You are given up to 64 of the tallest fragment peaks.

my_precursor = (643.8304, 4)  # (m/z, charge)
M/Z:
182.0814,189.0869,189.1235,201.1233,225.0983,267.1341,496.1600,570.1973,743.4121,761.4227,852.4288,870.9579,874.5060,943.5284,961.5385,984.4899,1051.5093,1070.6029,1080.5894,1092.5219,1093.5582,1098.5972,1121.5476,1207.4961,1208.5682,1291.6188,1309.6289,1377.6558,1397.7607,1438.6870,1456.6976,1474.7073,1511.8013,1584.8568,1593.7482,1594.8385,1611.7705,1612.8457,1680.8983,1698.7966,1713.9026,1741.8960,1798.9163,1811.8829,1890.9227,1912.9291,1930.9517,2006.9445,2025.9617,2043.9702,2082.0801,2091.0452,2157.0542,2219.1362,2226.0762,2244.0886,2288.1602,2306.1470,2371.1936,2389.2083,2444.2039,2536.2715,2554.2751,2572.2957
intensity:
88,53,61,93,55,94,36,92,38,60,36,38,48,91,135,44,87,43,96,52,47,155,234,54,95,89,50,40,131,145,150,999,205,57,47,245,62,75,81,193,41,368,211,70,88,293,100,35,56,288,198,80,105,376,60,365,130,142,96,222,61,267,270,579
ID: KSISLMTISHPGLDNSRPFHSTF
Confidence: almost certain, 99%
Mods: none
Elemental formula: C114H178N32O34S
Error: +0.8 ppm
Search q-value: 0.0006
Protein's organism: Homo sapiens
Residues the ladder does not order: S2-I3, G12-D14, S16-F19, T22-F23
Interpreted peaks:
* 189.0869 = int. ST
* 201.1233 = int. SI
* 225.0983 = int. SH
* 267.1341 = y2
* 743.4121 = b7-H2O
* 761.4227 = b7
* 874.5060 = b8
* 943.5284 = b9-H2O
* 961.5385 = b9
* 1070.6029 = a10
* 1080.5894 = b10-H2O
* 1092.5219 = y9
* 1098.5972 = b10
* 1377.6558 = y12
* 1456.6976 = y13-H2O
* 1474.7073 = y13
* 1593.7482 = y14-H2O
* 1594.8385 = b15
* 1611.7705 = y14
* 1698.7966 = y15
* 1811.8829 = y16
* 1912.9291 = y17
* 2025.9617 = y18-H2O
* 2043.9702 = y18
* 2082.0801 = b19
* 2157.0542 = y19
* 2219.1362 = b20
* 2226.0762 = y20-H2O
* 2244.0886 = y20
* 2288.1602 = b21-H2O
* 2389.2083 = b22-H2O
* 2444.2039 = y22
* 2572.2957 = precursor

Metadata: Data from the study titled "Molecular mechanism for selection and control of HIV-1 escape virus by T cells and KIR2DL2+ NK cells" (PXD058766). The study covers Homo sapiens and Human immunodeficiency virus 1. Conditions of this sample: strain: CD4.221-C*12:02; material: B lymphoblastoid cells; treatment: HIV-1 NL4-3 PolV472A infection; genotype: virus Pol V472A mutant; time: 3 days post infection; extract: HLA class I peptides (W6/32 immunoprecipitation); fraction: even fraction pool. No protease digestion was performed before the peptides were measured. Instrument: Q Exactive HF.